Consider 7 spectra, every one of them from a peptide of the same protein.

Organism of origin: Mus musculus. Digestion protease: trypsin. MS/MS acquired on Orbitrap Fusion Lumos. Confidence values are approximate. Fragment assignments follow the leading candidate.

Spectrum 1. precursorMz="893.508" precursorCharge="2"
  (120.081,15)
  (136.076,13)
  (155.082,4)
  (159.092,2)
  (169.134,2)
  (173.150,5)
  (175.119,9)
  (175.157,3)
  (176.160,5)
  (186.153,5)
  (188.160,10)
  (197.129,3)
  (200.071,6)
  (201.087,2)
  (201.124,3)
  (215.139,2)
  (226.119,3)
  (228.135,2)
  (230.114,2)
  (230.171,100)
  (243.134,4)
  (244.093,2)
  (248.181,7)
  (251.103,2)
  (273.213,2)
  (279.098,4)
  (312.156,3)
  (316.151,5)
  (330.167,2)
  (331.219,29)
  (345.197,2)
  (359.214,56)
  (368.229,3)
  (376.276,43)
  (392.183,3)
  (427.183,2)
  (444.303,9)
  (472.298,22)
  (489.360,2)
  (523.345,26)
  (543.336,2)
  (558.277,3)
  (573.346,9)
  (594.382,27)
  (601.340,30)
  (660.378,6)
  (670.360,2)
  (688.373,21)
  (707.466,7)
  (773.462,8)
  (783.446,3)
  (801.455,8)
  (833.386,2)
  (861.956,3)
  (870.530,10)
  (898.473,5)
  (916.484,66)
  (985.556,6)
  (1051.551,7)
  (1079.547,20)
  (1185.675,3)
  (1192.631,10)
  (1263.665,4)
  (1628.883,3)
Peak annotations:
- 376.276: y1 +K[+229.1629]
- 523.345: y2 +F
- 594.382: y3 +A
- 707.466: y4 +L
- 870.530: y5 +Y
- 985.556: y6 +D
- 1185.675: y8 +SL
- 359.214: b1 +[+229.1629]-E
- 472.298: b2 +L
- 601.340: b3 +E
- 688.373: b4 +S
- 801.455: b5 +L
- 916.484: b6 +D
- 1079.547: b7 +Y
- 1192.631: b8 +L
- 1263.665: b9 +A
- 670.360: b4-H2O
- 783.446: b5-H2O
- 898.473: b6-H2O
- 331.219: a1
- 444.303: a2
- 573.346: a3
- 660.378: a4
- 773.462: a5
- 1051.551: a7
- 201.124: SL internal
- 215.139: LE-CO internal
- 243.134: LE internal
- 251.103: DY-CO internal
- 279.098: DY internal
- 312.156: LES-H2O internal
- 316.151: SLD internal
- 330.167: LES internal
- 392.183: LDY internal
- 120.081: F immonium
- 136.076: Y immonium
- 230.171: whole tag
Putative peptide: [+229.1629]-ELESLDYLAFK[+229.1629]
Probability correct: 99%
Runners-up: none in contention

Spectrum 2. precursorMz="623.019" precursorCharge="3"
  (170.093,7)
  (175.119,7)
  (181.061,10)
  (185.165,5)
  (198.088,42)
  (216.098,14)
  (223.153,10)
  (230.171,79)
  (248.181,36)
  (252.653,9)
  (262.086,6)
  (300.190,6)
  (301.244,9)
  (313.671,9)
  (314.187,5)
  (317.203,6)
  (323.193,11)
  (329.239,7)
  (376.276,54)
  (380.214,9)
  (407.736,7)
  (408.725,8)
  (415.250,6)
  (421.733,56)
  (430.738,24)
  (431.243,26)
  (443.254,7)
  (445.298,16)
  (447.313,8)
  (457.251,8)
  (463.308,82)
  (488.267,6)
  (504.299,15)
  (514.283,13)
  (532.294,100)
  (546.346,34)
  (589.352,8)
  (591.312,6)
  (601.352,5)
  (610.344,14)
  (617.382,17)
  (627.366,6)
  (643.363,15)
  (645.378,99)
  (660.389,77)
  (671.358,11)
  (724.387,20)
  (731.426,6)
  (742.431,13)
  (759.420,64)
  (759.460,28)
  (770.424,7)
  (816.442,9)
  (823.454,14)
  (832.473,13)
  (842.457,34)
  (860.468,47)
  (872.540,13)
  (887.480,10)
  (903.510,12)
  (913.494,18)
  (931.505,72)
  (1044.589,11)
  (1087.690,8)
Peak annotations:
- 376.276: y1 +K[+229.1629]
- 463.308: y2 +S
- 610.344: y3 +M[+15.9949]
- 724.387: y4 +N
- 823.454: y5 +V
- 317.203: b1 +[+229.1629]-S
- 431.243: b2 +N
- 532.294: b3 +T
- 645.378: b4 +L
- 759.420: b5 +N
- 860.468: b6 +T
- 931.505: b7 +A
- 1044.589: b8 +I
- 445.298: y2-H2O
- 223.153: y2-H2O++
- 546.346: y3-CH4SO
- 660.389: y4-CH4SO
- 759.460: y5-CH4SO
- 872.540: y6-CH4SO
- 514.283: b3-H2O
- 627.366: b4-H2O
- 842.457: b6-H2O
- 913.494: b7-H2O
- 617.382: a4
- 731.426: a5
- 832.473: a6
- 903.510: a7
- 198.088: NT-H2O internal
- 216.098: NT internal
- 262.086: NM[+15.9949] internal
- 230.171: whole tag
Putative peptide: [+229.1629]-SNTLNTAIVNM[+15.9949]SK[+229.1629]
Probability correct: 99%
Runners-up: none in contention

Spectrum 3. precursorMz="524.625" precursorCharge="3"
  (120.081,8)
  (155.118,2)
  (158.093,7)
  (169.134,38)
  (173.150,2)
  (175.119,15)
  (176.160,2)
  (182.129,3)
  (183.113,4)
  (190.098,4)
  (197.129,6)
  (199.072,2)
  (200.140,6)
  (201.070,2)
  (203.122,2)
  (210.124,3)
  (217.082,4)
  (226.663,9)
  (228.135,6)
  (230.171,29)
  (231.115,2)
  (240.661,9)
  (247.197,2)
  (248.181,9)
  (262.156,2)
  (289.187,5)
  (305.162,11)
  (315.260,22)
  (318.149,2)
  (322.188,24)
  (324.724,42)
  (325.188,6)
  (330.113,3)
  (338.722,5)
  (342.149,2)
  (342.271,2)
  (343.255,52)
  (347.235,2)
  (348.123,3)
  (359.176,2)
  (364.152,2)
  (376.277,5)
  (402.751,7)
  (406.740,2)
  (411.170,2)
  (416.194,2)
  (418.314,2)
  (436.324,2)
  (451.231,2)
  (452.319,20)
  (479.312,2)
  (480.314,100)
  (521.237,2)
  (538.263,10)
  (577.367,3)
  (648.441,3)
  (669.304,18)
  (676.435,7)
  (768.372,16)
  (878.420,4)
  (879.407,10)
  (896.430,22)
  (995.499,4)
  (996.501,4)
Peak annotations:
- 175.119: y1 +R
- 322.188: y2 +F
- 451.231: y3 +E
- 538.263: y4 +S
- 669.304: y5 +M
- 768.372: y6 +V
- 896.430: y7 +Q
- 995.499: y8 +V
- 343.255: b1 +[+229.1629]-I
- 480.314: b2 +H
- 240.661: b2++
- 577.367: b3 +P
- 289.187: b3++
- 676.435: b4 +V
- 338.722: b4++
- 402.751: b5++ +Q
- 158.093: y1-NH3
- 305.162: y2-NH3
- 521.237: y4-NH3
- 878.420: y7-H2O
- 879.407: y7-NH3
- 315.260: a1
- 452.319: a2
- 648.441: a4
- 169.134: PV-CO internal
- 197.129: PV internal
- 199.072: SE-H2O internal
- 200.140: VQ-CO internal
- 203.122: VM-CO internal
- 217.082: SE internal
- 228.135: VQ internal
- 231.115: VM internal
- 318.149: VMS internal
- 325.188: PVQ internal
- 330.113: MSE-H2O internal
- 348.123: MSE internal
- 359.176: QVM internal
- 364.152: SEF internal
- 120.081: F immonium
- 230.171: whole tag
- 996.501: y8 isotope
Putative peptide: [+229.1629]-IHPVQVMSEFR
Probability correct: 99%
Runners-up: none in contention

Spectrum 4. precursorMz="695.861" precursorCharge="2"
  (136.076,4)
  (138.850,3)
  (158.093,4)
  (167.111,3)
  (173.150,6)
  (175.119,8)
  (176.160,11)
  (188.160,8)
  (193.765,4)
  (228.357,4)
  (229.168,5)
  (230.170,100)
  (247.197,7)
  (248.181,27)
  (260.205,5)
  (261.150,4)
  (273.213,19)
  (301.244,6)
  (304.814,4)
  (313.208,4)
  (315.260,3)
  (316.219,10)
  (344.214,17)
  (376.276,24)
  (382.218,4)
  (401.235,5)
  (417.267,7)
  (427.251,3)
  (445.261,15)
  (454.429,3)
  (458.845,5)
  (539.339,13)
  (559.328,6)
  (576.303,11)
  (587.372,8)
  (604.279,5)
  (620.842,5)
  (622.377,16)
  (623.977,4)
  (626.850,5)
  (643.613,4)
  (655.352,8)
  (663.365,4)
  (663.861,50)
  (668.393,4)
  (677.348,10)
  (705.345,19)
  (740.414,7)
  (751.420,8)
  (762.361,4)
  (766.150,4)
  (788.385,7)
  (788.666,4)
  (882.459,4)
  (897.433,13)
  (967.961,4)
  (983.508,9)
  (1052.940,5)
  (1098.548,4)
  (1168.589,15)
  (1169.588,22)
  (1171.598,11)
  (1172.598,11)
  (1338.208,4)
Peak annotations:
- 376.276: y1 +K[+229.1629]
- 539.339: y2 +Y
- 344.214: b1 +[+229.1629]-N
- 445.261: b2 +T
- 576.303: b3 +M
- 705.345: b4 +E
- 622.377: y3-CH4SO
- 751.420: y4-CH4SO
- 882.459: y5-CH4SO
- 983.508: y6-CH4SO
- 427.251: b2-H2O
- 788.385: b5-CH4SO
- 316.219: a1
- 417.267: a2
- 677.348: a4
- 663.861: precursor-CH4SO++
- 136.076: Y immonium
- 230.170: whole tag
Putative peptide: [+229.1629]-NTMEM[+15.9949]YK[+229.1629]
Probability correct: 99%
Runners-up: none in contention

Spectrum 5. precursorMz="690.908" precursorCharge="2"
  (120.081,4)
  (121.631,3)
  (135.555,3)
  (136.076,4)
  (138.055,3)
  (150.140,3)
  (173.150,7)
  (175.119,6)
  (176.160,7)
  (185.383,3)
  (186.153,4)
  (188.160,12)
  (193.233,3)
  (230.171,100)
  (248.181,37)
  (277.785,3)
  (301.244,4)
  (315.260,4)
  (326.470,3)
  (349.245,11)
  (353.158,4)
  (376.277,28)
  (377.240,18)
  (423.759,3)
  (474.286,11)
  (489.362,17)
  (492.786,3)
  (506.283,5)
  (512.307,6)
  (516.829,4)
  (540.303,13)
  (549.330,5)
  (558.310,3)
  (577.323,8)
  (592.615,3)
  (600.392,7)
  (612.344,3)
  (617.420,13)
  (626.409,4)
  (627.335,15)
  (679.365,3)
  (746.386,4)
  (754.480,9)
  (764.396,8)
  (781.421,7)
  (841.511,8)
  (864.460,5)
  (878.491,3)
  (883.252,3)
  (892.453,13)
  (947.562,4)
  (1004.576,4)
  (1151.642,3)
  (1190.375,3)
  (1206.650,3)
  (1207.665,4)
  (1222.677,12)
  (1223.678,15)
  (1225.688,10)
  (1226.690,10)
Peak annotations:
- 376.277: y1 +K[+229.1629]
- 489.362: y2 +L
- 617.420: y3 +Q
- 754.480: y4 +H
- 841.511: y5 +S
- 1004.576: y6 +Y
- 377.240: b1 +[+229.1629]-F
- 540.303: b2 +Y
- 627.335: b3 +S
- 764.396: b4 +H
- 892.453: b5 +Q
- 600.392: y3-NH3
- 746.386: b4-H2O
- 349.245: a1
- 512.307: a2
- 864.460: a5
- 353.158: SHQ internal
- 120.081: F immonium
- 136.076: Y immonium
- 230.171: whole tag
Putative peptide: [+229.1629]-FYSHQLK[+229.1629]
Probability correct: 99%
Runners-up: none in contention

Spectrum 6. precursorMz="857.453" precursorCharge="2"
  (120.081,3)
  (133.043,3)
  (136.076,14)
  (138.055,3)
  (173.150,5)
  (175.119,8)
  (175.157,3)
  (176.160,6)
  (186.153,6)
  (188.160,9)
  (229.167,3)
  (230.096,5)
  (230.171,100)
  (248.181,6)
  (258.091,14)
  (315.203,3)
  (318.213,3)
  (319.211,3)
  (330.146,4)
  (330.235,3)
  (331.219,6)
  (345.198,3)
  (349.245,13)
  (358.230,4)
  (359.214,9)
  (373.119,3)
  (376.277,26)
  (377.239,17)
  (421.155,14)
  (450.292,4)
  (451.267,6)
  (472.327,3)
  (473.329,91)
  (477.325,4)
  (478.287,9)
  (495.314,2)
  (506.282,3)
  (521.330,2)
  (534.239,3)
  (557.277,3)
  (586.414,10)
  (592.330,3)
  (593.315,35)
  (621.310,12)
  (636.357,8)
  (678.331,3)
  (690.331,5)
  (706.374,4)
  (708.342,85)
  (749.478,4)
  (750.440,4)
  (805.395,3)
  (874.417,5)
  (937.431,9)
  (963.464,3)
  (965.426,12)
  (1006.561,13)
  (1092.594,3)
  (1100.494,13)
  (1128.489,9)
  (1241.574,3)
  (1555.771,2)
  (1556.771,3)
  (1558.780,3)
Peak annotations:
- 376.277: y1 +K[+229.1629]
- 473.329: y2 +P
- 586.414: y3 +L
- 749.478: y4 +Y
- 1006.561: y6 +PC[+57.0215]
- 377.239: b1 +[+229.1629]-F
- 478.287: b2 +T
- 593.315: b3 +D
- 708.342: b4 +D
- 805.395: b5 +P
- 965.426: b6 +C[+57.0215]
- 1128.489: b7 +Y
- 1241.574: b8 +L
- 690.331: b4-H2O
- 349.245: a1
- 450.292: a2
- 937.431: a6
- 1100.494: a7
- 230.096: PC[+57.0215]-CO internal
- 258.091: PC[+57.0215] internal
- 373.119: DPC[+57.0215] internal
- 421.155: PC[+57.0215]Y internal
- 534.239: PC[+57.0215]YL internal
- 120.081: F immonium
- 133.043: C(cam) immonium
- 136.076: Y immonium
- 230.171: whole tag
Putative peptide: [+229.1629]-FTDDPC[+57.0215]YLPK[+229.1629]
Probability correct: 99%
Runners-up: none in contention

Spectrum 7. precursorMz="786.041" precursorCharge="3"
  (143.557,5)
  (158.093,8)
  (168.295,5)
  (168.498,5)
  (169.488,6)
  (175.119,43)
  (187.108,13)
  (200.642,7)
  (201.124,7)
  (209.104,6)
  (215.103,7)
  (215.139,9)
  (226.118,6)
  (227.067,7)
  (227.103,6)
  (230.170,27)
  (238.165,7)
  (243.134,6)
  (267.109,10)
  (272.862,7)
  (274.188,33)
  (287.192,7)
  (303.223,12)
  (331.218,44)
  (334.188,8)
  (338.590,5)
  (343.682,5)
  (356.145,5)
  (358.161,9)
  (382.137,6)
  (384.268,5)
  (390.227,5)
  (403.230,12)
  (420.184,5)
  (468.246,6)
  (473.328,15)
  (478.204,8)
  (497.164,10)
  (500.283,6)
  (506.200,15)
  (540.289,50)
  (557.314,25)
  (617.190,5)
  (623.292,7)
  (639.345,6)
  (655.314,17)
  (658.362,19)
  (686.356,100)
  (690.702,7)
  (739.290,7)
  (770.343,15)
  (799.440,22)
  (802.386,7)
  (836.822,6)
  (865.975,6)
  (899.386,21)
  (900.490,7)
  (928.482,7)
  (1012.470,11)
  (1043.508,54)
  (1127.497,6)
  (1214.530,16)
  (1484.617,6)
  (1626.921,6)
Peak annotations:
- 175.119: y1 +R
- 274.188: y2 +V
- 403.230: y3 +E
- 540.289: y4 +H
- 655.314: y5 +D
- 770.343: y6 +D
- 899.386: y7 +E
- 1012.470: y8 +L
- 1127.497: y9 +D
- 1214.530: y10 +S
- 331.218: b1 +[+229.1629]-T
- 557.314: b3 +PE
- 686.356: b4 +E
- 799.440: b5 +L
- 928.482: b6 +E
- 1043.508: b7 +D
- 158.093: y1-NH3
- 303.223: a1
- 658.362: a4
- 900.490: a6
- 187.108: VS internal
- 215.103: DV internal
- 215.139: EL-CO internal
- 227.103: PE internal
- 243.134: EL internal
- 267.109: HE internal
- 356.145: PEE internal
- 358.161: LED internal
- 382.137: DHE internal
- 497.164: EDDH internal
- 230.170: whole tag
Putative peptide: [+229.1629]-TPEELEDVSDLEDDHEVR
Probability correct: 99%
Runners-up: none in contention

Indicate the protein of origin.
Catenin alpha-3 (Ctnna3, Q65CL1).

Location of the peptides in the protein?
FTDDPCYLPK (108-117), ELESLDYLAFK (180-190), SNTLNTAIVNMSK (356-368), NTMEMYK (477-483), TPEELEDVSDLEDDHEVR (629-646), FYSHQLK (774-780), IHPVQVMSEFR (880-890).

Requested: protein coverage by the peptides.
A total of 77 of 895 residues (9%).